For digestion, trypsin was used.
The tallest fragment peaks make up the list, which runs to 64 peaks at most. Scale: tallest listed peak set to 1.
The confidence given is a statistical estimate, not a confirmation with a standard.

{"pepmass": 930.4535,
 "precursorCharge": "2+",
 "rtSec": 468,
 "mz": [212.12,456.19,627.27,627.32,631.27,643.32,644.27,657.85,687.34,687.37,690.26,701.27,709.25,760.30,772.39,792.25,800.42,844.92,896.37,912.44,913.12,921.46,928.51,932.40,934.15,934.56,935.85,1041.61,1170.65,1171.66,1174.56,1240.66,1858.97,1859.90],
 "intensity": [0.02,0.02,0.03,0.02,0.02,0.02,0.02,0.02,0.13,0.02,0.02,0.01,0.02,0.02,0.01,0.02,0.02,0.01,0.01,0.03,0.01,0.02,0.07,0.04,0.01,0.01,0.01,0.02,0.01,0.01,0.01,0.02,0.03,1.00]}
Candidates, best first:
* ATEDEGSELKIPEATNR [probable, 90%]
PTMs: none; Molecular formula: C76H126N22O32; Error: +0.9 ppm; Measured neutral mass: 1858.892 Da; Order not fixed by the main ion series: A1-E5, G6-S7, P12-R17
Ions assigned: 657.85 (y(12)^2); 687.34 (y(6)); 690.26 (b(7)); 800.42 (y(7)); 921.46 (p-H2O^2); 928.51 (y(8)); 932.40 (b(9)); 1041.61 (y(9)); 1170.65 (y(10)); 1171.66 (y(10) 13C); 1240.66 (y(11)-NH3); 1859.90 (p)